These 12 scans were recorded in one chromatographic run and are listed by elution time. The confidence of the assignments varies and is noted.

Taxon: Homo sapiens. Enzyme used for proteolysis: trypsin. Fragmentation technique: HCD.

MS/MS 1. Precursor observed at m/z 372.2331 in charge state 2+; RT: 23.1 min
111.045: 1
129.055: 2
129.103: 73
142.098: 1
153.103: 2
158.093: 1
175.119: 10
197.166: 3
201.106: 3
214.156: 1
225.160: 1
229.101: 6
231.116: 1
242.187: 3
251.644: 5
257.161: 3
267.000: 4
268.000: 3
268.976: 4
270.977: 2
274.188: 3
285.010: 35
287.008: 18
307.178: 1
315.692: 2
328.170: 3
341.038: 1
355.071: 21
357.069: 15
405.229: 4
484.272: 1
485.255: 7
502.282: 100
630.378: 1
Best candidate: IKPMVR
Estimated confidence: 99%
Next best: none
Modified residues: none
Chemical formula: C33H62N10O7S
Error: -1.0 ppm
Protein: Adenylosuccinate synthetase isozyme 2 (ADSS2, P30520)
Observed mass: 742.452 Da
Fragment assignments: 502.28 = y(4)+, 175.12 = y(1)+, 485.26 = y(4)-NH3+, 229.10 = int. PM, 251.64 = y(4)++, 405.23 = y(3)+, 201.11 = int. PM-CO, 274.19 = y(2)+, 242.19 = b(2)+, 257.16 = y(2)-NH3+, 328.17 = int. PMV, 315.69 = y(5)++, 484.27 = y(4)-H2O+, 307.18 = y(5)-NH3++, 231.12 = int. MV, 158.09 = y(1)-NH3+, 225.16 = b(2)-NH3+, 630.38 = y(5)+

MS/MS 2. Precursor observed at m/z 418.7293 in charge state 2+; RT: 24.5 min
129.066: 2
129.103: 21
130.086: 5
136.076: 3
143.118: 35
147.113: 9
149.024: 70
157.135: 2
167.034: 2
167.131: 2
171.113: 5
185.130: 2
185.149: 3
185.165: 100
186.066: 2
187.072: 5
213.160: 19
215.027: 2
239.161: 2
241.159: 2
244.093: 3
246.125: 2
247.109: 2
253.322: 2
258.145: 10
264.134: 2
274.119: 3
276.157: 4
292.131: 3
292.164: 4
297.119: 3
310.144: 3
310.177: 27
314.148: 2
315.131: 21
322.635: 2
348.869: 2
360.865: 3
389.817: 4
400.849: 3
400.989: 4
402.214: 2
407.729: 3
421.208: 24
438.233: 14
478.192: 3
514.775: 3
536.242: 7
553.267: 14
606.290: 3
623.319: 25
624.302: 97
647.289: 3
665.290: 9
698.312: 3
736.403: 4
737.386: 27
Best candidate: VLAN[Deamidated]QYK
Estimated confidence: 95%
Next best: none
Modified residues: deamidation on N4
Chemical formula: C38H61N9O12
Error: +0.1 ppm
Protein: Adenylosuccinate synthetase isozyme 2 (ADSS2, P30520)
Observed mass: 835.444 Da
Fragment assignments: 185.17 = a(2)+, 624.30 = y(5)+, 737.39 = y(6)+, 310.18 = y(2)+, 421.21 = y(3)-NH3+, 315.13 = int. AN[Deamidated]Q, 129.10 = y(1)-H2O+, 213.16 = b(2)+, 438.23 = y(3)+, 553.27 = y(4)+, 147.11 = y(1)+, 536.24 = y(4)-NH3+, 130.09 = y(1)-NH3+, 187.07 = int. AN[Deamidated], 292.16 = y(2)-H2O+, 292.13 = int. QY, 478.19 = int. AN[Deamidated]QY, 136.08 = imm(Y), 244.09 = int. N[Deamidated]Q, 157.14 = int. LA-CO, 185.13 = int. LA, 264.13 = int. QY-CO

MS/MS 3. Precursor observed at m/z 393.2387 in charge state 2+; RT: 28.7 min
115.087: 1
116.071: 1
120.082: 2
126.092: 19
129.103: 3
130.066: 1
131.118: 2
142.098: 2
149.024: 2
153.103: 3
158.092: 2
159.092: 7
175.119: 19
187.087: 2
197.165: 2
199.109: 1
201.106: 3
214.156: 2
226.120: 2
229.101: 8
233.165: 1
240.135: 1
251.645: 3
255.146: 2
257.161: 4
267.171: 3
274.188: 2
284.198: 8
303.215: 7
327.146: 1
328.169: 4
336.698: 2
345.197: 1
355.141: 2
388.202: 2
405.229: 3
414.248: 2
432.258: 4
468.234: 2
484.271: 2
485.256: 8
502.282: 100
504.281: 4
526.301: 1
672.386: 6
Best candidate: [Acetyl]-IKPMVR
Estimated confidence: 70%
Next best: IK[Acetyl]PMVR (confidence 25%)
The fragments leave the site open.
Protein: Adenylosuccinate synthetase isozyme 2 (ADSS2, P30520)
Observed mass: 784.463 Da
Fragment assignments under the best match: 502.28 = y(4)+, 175.12 = y(1)+, 485.26 = y(4)-NH3+, 284.20 = b(2)+, 229.10 = int. PM, 257.16 = y(2)-NH3+, 328.17 = int. PMV, 201.11 = int. PM-CO, 267.17 = b(2)-NH3+, 405.23 = y(3)+, 251.65 = y(4)++, 274.19 = y(2)+, 158.09 = y(1)-NH3+, 484.27 = y(4)-H2O+, 388.20 = y(3)-NH3+

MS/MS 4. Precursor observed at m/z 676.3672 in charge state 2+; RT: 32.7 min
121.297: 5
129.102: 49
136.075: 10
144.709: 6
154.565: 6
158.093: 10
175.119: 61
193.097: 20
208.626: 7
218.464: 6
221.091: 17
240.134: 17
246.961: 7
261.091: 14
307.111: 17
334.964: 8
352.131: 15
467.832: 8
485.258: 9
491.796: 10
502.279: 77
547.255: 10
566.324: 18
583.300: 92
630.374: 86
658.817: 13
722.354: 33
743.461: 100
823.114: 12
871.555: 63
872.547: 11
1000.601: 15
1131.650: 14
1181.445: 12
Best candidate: GYMEKIKPMVR
Estimated confidence: 99%
Next best: none
Modified residues: none
Chemical formula: C60H102N16O15S2
Error: +3.4 ppm
Protein: Adenylosuccinate synthetase isozyme 2 (ADSS2, P30520)
Observed mass: 1350.720 Da
Fragment assignments: 743.46 = y(6)+, 630.37 = y(5)+, 502.28 = y(4)+, 871.56 = y(7)+, 175.12 = y(1)+, 722.35 = b(6)+, 193.10 = a(2)+, 566.32 = y(9)++, 221.09 = b(2)+, 352.13 = b(3)+, 1000.60 = y(8)+, 261.09 = int. ME, 1131.65 = y(9)+, 158.09 = y(1)-NH3+, 136.08 = imm(Y), 491.80 = y(8)-H2O++, 485.26 = y(4)-NH3+

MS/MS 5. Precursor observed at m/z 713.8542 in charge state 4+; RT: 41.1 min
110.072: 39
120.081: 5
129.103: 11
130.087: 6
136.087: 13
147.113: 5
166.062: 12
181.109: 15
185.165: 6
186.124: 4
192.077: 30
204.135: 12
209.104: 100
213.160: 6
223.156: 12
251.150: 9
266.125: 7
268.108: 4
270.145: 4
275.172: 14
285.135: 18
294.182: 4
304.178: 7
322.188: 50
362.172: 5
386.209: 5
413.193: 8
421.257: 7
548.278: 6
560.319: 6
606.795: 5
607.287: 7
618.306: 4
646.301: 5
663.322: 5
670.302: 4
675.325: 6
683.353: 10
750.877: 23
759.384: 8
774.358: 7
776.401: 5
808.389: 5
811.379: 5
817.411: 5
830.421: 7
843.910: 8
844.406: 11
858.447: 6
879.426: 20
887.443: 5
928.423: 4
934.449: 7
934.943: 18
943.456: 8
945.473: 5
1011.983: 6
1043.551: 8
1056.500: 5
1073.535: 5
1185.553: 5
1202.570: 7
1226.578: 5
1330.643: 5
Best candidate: AHIVFDFHQAADGIQEQQRQ[Deamidated]EQAGK
Estimated confidence: 40%
Next best: AHIVFDFHQAADGIQEQQRQEQ[Deamidated]AGK (confidence 35%); AHIVFDFHQAADGIQEQQ[Deamidated]RQEQAGK (confidence 15%)
The fragments leave the site open.
Protein: Adenylosuccinate synthetase isozyme 2 (ADSS2, P30520)
Observed mass: 2851.388 Da
Fragment assignments under the best match: 209.10 = b(2)+, 322.19 = b(3)+, 110.07 = imm(H), 750.88 = y(13)++, 879.43 = y(16)++, 285.14 = int. FH, 934.94 = y(17)-NH3++, 181.11 = a(2)+, 275.17 = y(3)+, 204.14 = y(2)+, 223.16 = int. HI-CO, 844.41 = y(22)+++, 129.10 = y(1)-H2O+, 683.35 = b(6)+, 251.15 = int. HI, 943.46 = y(17)++, 843.91 = y(15)++, 413.19 = int. FHQ, 1202.57 = y(10)+, 421.26 = b(4)+, 304.18 = b(3)-H2O+, 934.45 = y(17)-H2O++, 830.42 = b(7)+, 266.13 = int. HQ, 185.17 = int. IV-CO, 130.09 = y(1)-NH3+, 1011.98 = y(18)++, 213.16 = int. IV, 548.28 = b(9)++, 120.08 = imm(F), 1056.50 = y(9)-NH3+, 147.11 = y(1)+, 817.41 = y(7)+, 945.47 = y(8)+, 1073.54 = y(9)+, 808.39 = y(14)++, 811.38 = y(21)+++, 1330.64 = y(11)+, 386.21 = y(4)-NH3+, 1185.55 = y(10)-NH3+, 362.17 = int. VFD, 186.12 = y(2)-H2O+

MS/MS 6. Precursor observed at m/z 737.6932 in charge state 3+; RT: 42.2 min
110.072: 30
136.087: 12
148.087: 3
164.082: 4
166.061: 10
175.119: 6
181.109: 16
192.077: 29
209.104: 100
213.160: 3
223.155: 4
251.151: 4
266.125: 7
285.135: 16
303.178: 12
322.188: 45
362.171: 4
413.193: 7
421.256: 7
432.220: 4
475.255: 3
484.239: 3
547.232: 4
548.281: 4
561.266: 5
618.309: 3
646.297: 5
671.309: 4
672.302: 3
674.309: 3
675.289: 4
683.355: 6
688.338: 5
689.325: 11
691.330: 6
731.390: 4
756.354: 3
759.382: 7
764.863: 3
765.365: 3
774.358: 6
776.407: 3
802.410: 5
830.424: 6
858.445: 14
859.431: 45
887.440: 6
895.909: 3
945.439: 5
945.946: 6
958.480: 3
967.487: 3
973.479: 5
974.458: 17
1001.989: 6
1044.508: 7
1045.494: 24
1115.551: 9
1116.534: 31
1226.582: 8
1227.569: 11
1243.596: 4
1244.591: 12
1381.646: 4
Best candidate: AHIVFDFHQAADGIQEQ[Deamidated]QR
Estimated confidence: 90%
Next best: AHIVFDFHQAADGIQEQQ[Deamidated]R (confidence 10%)
The fragments leave the site open.
Modified residues: deamidation on Q17
Chemical formula: C97H143N29O31
Error: +3.3 ppm
Protein: Adenylosuccinate synthetase isozyme 2 (ADSS2, P30520)
Observed mass: 2210.058 Da
Fragment assignments under the best match: 209.10 = b(2)+, 859.43 = y(7)+, 322.19 = b(3)+, 1116.53 = y(10)+, 110.07 = imm(H), 1045.49 = y(9)+, 974.46 = y(8)+, 181.11 = a(2)+, 285.14 = int. FH, 1244.59 = y(11)+, 303.18 = y(2)+, 1227.57 = y(11)-NH3+, 689.33 = y(5)+, 1226.58 = y(11)-H2O+, 421.26 = b(4)+, 413.19 = int. FHQ, 266.13 = int. HQ, 683.36 = b(6)+, 1001.99 = y(17)++, 175.12 = y(1)+, 945.95 = b(17)-H2O++, 691.33 = y(12)++, 830.42 = b(7)+, 561.27 = y(4)+, 802.41 = y(6)+, 945.44 = y(16)++, 251.15 = int. HI, 432.22 = y(3)+, 223.16 = int. HI-CO, 548.28 = b(9)++, 1381.65 = y(12)+, 671.31 = y(5)-H2O+, 362.17 = int. VFD, 547.23 = int. FDFH, 895.91 = y(15)++, 672.30 = y(5)-NH3+, 213.16 = int. IV, 765.37 = y(13)++ isotope, 484.24 = b(8)++, 756.35 = y(13)-NH3++, 475.26 = int. IVFD, 967.49 = b(8)+, 764.86 = y(13)++

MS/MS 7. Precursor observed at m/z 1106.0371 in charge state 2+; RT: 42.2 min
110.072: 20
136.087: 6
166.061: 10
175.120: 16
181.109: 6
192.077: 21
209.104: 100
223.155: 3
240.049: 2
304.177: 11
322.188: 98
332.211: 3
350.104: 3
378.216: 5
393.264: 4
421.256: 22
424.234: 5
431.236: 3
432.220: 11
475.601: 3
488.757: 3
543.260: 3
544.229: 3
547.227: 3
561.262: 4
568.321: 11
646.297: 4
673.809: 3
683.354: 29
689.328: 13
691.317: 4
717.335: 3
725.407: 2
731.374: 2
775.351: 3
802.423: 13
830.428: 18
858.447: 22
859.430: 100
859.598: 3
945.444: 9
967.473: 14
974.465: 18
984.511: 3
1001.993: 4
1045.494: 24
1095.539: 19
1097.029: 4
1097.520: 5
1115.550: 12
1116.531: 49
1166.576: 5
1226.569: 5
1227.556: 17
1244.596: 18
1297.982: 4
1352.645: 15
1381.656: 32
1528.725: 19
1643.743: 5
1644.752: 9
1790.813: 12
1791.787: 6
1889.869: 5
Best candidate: AHIVFDFHQAADGIQEQQ[Deamidated]R
Estimated confidence: 65%
Next best: AHIVFDFHQAADGIQEQ[Deamidated]QR (confidence 35%)
The fragments leave the site open.
Protein: Adenylosuccinate synthetase isozyme 2 (ADSS2, P30520)
Observed mass: 2210.060 Da
Fragment assignments under the best match: 209.10 = b(2)+, 859.43 = y(7)+, 322.19 = b(3)+, 1116.53 = y(10)+, 1381.66 = y(12)+, 683.35 = b(6)+, 1045.49 = y(9)+, 421.26 = b(4)+, 110.07 = imm(H), 1528.73 = y(13)+, 1095.54 = b(9)+, 1244.60 = y(11)+, 974.47 = y(8)+, 830.43 = b(7)+, 1227.56 = y(11)-NH3+, 175.12 = y(1)+, 1352.65 = b(12)+, 967.47 = b(8)+, 689.33 = y(5)+, 802.42 = a(7)+, 1790.81 = y(15)+, 568.32 = b(5)+, 432.22 = y(3)+, 304.18 = b(3)-H2O+, 945.44 = y(16)++, 1644.75 = y(14)+ isotope, 181.11 = a(2)+, 1643.74 = y(14)+, 1097.52 = precursor-NH3++, 1226.57 = y(11)-H2O+, 1889.87 = y(16)+, 1166.58 = b(10)+, 561.26 = y(4)+, 393.26 = a(4)+, 1001.99 = y(17)++, 1097.03 = precursor-H2O++, 544.23 = y(4)-NH3+, 543.26 = y(4)-H2O+

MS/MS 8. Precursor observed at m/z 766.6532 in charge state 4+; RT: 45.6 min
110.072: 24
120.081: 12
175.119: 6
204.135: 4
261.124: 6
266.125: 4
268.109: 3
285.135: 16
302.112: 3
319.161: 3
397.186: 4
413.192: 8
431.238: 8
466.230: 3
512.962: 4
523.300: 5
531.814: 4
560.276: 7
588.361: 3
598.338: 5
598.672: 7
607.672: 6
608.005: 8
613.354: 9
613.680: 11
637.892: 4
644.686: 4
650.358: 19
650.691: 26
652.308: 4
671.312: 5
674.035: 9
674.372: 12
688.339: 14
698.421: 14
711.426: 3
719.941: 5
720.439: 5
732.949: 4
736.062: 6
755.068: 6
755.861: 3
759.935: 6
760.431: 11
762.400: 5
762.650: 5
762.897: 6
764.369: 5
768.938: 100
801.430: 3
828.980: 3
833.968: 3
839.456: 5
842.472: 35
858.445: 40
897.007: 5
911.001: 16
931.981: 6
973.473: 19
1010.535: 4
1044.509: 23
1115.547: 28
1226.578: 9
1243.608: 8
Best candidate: RLIISDRAHIVFDFHQAADGIQEQQR
Estimated confidence: 99%
Next best: none
Modified residues: none
Chemical formula: C134H211N43O40
Error: +1.3 ppm
Protein: Adenylosuccinate synthetase isozyme 2 (ADSS2, P30520)
Observed mass: 3062.584 Da
Fragment assignments: 768.94 = b(13)++, 858.45 = y(7)+, 842.47 = b(14)++, 1115.55 = y(10)+, 650.69 = b(16)+++ isotope, 110.07 = imm(H), 1044.51 = y(9)+, 650.36 = b(16)+++, 973.47 = y(8)+, 285.14 = int. FH, 911.00 = b(15)++, 698.42 = b(6)+, 688.34 = y(5)+, 674.37 = b(17)+++ isotope, 120.08 = imm(F), 760.43 = b(13)-NH3++, 1226.58 = y(11)-NH3+, 674.04 = b(17)+++, 608.01 = b(15)+++ isotope, 1243.61 = y(11)+, 431.24 = y(3)+, 413.19 = int. FHQ, 560.28 = y(4)+, 175.12 = y(1)+, 607.67 = b(15)+++, 762.90 = precursor-NH3++++ 2nd isotope, 755.07 = b(20)+++, 736.06 = b(19)+++, 759.94 = b(13)-H2O++, 762.65 = precursor-NH3++++ isotope, 523.30 = b(9)-NH3++, 762.40 = precursor-NH3++++, 764.37 = y(13)++, 671.31 = y(5)-NH3+, 637.89 = b(11)++, 266.13 = int. HQ, 512.96 = b(13)+++, 531.81 = b(9)++, 801.43 = y(6)+, 588.36 = b(10)++, 711.43 = b(12)++, 755.86 = y(13)-NH3++

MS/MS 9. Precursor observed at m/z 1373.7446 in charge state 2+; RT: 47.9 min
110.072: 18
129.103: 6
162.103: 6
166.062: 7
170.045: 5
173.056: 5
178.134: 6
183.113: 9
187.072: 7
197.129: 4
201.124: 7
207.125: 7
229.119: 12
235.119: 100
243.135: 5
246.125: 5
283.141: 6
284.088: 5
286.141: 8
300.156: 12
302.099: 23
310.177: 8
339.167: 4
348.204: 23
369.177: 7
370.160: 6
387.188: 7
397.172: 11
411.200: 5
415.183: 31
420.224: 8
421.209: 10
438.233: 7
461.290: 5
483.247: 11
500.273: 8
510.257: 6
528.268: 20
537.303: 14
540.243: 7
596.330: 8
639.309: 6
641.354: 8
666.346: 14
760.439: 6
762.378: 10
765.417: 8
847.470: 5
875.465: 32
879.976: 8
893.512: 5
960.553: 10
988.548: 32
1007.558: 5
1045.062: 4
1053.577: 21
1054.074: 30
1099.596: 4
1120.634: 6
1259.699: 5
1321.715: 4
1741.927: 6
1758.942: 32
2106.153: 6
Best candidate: LDGEIIPHIPANQEVLNKVEVQYK
Estimated confidence: 99%
Next best: none
Modified residues: none
Chemical formula: C124H200N32O38
Error: +1.6 ppm
Protein: Adenylosuccinate synthetase isozyme 2 (ADSS2, P30520)
Observed mass: 2745.475 Da
Fragment assignments: 235.12 = int. PH, 1758.94 = y(15)+, 988.55 = b(9)+, 875.47 = b(8)+, 415.18 = b(4)+, 1054.07 = y(18)++ isotope, 348.20 = int. IPH, 302.10 = int. DGE, 1053.58 = y(18)++, 528.27 = b(5)+, 110.07 = imm(H), 666.35 = y(5)+, 537.30 = y(4)+, 300.16 = int. GEI, 229.12 = b(2)+, 397.17 = b(4)-H2O+, 960.55 = a(9)+, 421.21 = y(3)-NH3+, 500.27 = a(5)+, 765.42 = y(6)+, 420.22 = y(3)-H2O+, 310.18 = y(2)+, 641.35 = b(6)+, 286.14 = b(3)+, 879.98 = y(15)++, 187.07 = int. GE, 387.19 = a(4)+, 207.13 = int. PH-CO, 201.12 = a(2)+, 438.23 = y(3)+, 540.24 = int. PANQE, 283.14 = int. PAN, 510.26 = b(5)-H2O+, 2106.15 = y(18)+, 129.10 = y(1)-H2O+, 1741.93 = y(15)-NH3+, 639.31 = int. PANQEV, 1120.63 = y(9)+, 411.20 = int. PANQ, 173.06 = int. DG, 1007.56 = y(8)+, 1259.70 = y(22)++, 847.47 = a(8)+, 461.29 = int. IIPH, 243.14 = int. EI, 893.51 = y(7)+, 284.09 = int. DGE-H2O, 1045.06 = y(18)-NH3++

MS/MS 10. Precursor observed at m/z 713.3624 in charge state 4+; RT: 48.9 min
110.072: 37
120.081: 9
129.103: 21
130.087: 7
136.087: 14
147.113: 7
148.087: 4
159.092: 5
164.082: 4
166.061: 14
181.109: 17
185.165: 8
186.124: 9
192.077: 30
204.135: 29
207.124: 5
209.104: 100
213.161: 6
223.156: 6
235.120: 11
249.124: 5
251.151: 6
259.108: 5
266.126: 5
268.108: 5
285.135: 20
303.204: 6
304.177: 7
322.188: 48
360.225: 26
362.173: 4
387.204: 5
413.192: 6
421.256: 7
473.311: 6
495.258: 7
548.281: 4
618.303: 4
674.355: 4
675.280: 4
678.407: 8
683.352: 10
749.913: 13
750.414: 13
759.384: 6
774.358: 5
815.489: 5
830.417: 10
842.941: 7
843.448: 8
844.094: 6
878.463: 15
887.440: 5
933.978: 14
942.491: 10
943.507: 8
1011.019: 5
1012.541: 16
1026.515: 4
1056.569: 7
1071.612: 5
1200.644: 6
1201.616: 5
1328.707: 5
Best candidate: AHLVFDFHQAVDGLQEVQRQAQEGK
Estimated confidence: 90%
Next best: none
Modified residues: none
Chemical formula: C125H192N38O39
Error: -0.1 ppm
Protein: Adenylosuccinate synthetase isozyme 1 (ADSS1, Q8N142)
Observed mass: 2849.420 Da
Fragment assignments: 209.10 = b(2)+, 322.19 = b(3)+, 110.07 = imm(H), 204.14 = y(2)+, 129.10 = y(1)-H2O+, 285.14 = int. FH, 181.11 = a(2)+, 878.46 = y(16)++, 933.98 = y(17)-NH3++, 683.35 = b(6)+, 830.42 = b(7)+, 942.49 = y(17)++, 120.08 = imm(F), 186.12 = y(2)-H2O+, 185.17 = int. LV-CO, 843.45 = y(15)++ isotope, 130.09 = y(1)-NH3+, 421.26 = b(4)+, 147.11 = y(1)+, 842.94 = y(15)++, 304.18 = b(3)-H2O+, 223.16 = int. HL-CO, 413.19 = int. FHQ, 213.16 = int. LV, 251.15 = int. HL, 1011.02 = y(18)++, 266.13 = int. HQ, 674.36 = y(18)+++, 1026.52 = y(9)-NH3+, 362.17 = int. VFD, 548.28 = b(9)++

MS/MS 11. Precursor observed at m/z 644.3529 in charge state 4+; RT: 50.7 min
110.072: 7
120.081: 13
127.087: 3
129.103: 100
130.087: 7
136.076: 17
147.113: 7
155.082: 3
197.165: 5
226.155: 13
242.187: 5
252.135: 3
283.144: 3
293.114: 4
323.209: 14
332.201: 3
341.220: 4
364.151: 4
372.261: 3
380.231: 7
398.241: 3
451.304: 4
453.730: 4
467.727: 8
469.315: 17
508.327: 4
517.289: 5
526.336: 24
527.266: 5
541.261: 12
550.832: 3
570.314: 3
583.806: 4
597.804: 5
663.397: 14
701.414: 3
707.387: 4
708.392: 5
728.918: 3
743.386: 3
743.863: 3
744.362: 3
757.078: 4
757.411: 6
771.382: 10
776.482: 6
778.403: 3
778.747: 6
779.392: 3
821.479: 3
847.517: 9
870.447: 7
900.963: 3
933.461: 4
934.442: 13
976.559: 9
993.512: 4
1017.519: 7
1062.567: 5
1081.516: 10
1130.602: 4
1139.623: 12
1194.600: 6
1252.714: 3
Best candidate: IKPM[Oxidation]VRDGVYFLYEALHGPPKK
Estimated confidence: 99%
Next best: none
Modified residues: oxidation on M4
Chemical formula: C121H188N30O30S
Error: -0.1 ppm
Protein: Adenylosuccinate synthetase isozyme 2 (ADSS2, P30520)
Observed mass: 2573.382 Da
Fragment assignments: 129.10 = y(1)-H2O+, 526.34 = y(5)+, 136.08 = imm(Y), 469.32 = y(4)+, 323.21 = int. PPK, 663.40 = y(6)+, 120.08 = imm(F), 1139.62 = y(10)+, 847.52 = y(8)+, 976.56 = y(9)+, 110.07 = imm(H), 147.11 = y(1)+, 130.09 = y(1)-NH3+, 380.23 = y(7)-NH3++, 776.48 = y(7)+, 242.19 = b(2)+, 451.30 = y(4)-H2O+, 364.15 = int. YEA, 332.20 = y(6)++, 778.40 = y(20)+++, 372.26 = y(3)+, 570.31 = y(10)++, 1252.71 = y(11)+, 252.14 = int. GPP

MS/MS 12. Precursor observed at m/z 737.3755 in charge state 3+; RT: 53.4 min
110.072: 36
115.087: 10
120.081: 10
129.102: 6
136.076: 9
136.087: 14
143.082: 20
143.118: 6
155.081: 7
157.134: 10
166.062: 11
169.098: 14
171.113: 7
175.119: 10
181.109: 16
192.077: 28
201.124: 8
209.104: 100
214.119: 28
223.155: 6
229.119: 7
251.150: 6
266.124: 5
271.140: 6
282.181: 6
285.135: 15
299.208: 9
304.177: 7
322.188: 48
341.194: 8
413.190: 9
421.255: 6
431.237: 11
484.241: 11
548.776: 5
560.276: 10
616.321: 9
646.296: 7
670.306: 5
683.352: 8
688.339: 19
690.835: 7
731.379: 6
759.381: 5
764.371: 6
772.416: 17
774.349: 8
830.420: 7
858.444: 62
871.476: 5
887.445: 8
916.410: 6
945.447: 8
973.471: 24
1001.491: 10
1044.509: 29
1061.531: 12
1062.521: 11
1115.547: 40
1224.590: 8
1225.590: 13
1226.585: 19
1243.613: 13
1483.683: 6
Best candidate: AHLVFDFHQAVDGLQ[Deamidated]EVQR
Estimated confidence: 30%
Next best: AHLVFDFHQAVDGLQEVQ[Deamidated]R (confidence 30%); AHLVFDFHQ[Deamidated]AVDGLQEVQR (confidence 30%)
The fragments leave the site open.
Protein: Adenylosuccinate synthetase isozyme 1 (ADSS1, Q8N142)
Observed mass: 2209.105 Da
Fragment assignments under the best match: 209.10 = b(2)+, 322.19 = b(3)+, 110.07 = imm(H), 1226.59 = y(11)-NH3+, 181.11 = a(2)+, 1243.61 = y(11)+, 1061.53 = y(18)-NH3++, 484.24 = b(8)++, 175.12 = y(1)+, 120.08 = imm(F), 1001.49 = y(17)++, 413.19 = int. FHQ, 945.45 = y(8)+, 683.35 = b(6)+, 690.84 = b(12)++, 830.42 = b(7)+, 304.18 = b(3)-H2O+, 421.26 = b(4)+, 731.38 = precursor-H2O+++, 764.37 = y(13)++